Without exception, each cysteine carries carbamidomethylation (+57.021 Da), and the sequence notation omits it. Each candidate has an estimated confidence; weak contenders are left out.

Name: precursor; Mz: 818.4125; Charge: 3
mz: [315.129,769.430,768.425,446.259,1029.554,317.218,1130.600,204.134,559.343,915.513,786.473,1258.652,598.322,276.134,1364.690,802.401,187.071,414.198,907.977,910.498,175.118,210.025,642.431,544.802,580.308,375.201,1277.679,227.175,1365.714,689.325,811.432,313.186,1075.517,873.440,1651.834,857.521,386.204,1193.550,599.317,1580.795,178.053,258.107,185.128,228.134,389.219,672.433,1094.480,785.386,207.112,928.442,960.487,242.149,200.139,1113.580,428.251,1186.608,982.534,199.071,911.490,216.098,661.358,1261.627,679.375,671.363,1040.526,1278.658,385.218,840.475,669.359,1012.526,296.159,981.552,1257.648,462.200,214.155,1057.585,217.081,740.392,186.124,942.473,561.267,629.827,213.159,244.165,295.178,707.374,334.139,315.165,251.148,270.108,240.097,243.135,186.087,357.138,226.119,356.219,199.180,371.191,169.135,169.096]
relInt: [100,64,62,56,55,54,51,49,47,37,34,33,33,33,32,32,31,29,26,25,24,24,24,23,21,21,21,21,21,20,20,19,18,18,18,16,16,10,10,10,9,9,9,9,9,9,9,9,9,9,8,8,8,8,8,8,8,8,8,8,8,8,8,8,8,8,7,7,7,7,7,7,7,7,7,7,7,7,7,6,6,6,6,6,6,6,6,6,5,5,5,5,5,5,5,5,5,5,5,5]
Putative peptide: GEQVFQIASESFTNENLLELGK [almost certain]
Modified residues: none
Intensity explained: 62%
Backbone bonds with an ion: 19 of 21
From protein: Glutaminase-asparaginase (ansB, Q9I407)
Residues: 84-105
Organism: Pseudomonas aeruginosa
Observed mass: 2452.216 Da
What each peak is:
  185.128 int. IA
  186.124 y2-H2O
  187.071 b2
  199.071 int. SE-H2O
  199.180 int. LL-CO
  200.139 int. QV-CO
  204.134 y2
  214.155 int. QI-CO
  216.098 int. TN
  217.081 int. SE
  227.175 int. LL
  228.134 int. QV
  240.097 int. EQ-H2O
  242.149 int. QI
  243.135 int. LE
  258.107 int. EQ
  276.134 int. FQ
  313.186 int. QIA
  315.129 b3
  317.218 y3
  356.219 int. LLE
  375.201 int. QVF
  386.204 a4
  389.219 int. FQI
  414.198 b4
  428.251 y4-H2O
  446.259 y4
  559.343 y5
  561.267 b5
  672.433 y6
  689.325 b6
  769.430 y7-NH3
  785.386 b7-NH3
  786.473 y7
  802.401 b7
  873.440 b8
  915.513 y8
  942.473 b9-H2O
  960.487 b9
  1012.526 y9-NH3
  1029.554 y9
  1113.580 y10-NH3
  1130.600 y10
  1277.679 y11
  1364.690 y12
  1580.795 y14
  1651.834 y15

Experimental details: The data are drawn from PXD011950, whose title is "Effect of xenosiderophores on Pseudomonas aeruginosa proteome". Source organism: Pseudomonas aeruginosa PAO1. Enzymatic digestion was performed using trypsin. For these measurements the instrument was Q Exactive.